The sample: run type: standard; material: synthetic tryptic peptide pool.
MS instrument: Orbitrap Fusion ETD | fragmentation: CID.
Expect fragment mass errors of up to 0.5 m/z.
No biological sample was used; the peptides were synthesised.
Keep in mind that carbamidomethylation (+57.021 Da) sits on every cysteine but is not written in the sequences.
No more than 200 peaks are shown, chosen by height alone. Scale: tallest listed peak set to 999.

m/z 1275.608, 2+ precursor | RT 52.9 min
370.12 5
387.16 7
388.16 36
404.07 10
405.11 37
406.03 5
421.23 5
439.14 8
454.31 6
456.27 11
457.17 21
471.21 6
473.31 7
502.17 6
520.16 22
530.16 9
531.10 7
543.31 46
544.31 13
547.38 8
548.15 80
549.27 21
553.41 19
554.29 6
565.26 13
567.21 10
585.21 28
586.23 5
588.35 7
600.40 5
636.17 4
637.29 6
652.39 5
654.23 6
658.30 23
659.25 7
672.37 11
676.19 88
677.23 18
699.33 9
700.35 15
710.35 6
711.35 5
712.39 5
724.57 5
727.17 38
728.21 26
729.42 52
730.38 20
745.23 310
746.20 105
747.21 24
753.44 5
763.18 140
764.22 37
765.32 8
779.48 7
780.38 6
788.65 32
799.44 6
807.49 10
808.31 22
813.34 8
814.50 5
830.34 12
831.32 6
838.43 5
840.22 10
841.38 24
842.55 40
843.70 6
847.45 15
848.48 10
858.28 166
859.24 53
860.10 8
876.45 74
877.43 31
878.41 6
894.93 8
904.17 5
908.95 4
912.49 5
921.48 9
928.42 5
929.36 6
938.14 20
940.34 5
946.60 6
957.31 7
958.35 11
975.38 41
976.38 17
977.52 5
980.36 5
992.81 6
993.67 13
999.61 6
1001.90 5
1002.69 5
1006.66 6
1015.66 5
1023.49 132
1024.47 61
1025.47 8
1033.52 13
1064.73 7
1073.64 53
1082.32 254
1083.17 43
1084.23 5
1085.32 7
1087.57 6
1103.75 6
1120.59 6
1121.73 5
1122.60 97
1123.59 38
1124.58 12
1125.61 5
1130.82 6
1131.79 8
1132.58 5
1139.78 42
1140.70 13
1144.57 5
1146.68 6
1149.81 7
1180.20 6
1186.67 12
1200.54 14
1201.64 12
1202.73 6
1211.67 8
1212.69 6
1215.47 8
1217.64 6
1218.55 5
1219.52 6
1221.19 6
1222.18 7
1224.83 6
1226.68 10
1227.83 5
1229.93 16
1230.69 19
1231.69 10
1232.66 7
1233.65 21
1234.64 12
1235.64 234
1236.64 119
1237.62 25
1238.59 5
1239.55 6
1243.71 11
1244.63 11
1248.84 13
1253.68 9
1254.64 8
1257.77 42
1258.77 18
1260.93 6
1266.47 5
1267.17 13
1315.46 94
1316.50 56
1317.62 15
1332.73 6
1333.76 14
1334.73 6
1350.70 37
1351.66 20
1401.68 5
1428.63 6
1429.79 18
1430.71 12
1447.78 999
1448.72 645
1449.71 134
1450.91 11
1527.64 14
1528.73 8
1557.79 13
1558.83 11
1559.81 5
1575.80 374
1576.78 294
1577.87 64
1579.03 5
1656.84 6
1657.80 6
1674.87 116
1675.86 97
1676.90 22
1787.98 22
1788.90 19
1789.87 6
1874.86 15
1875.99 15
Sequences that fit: no confident match
Neutral mass: 2549.201 Da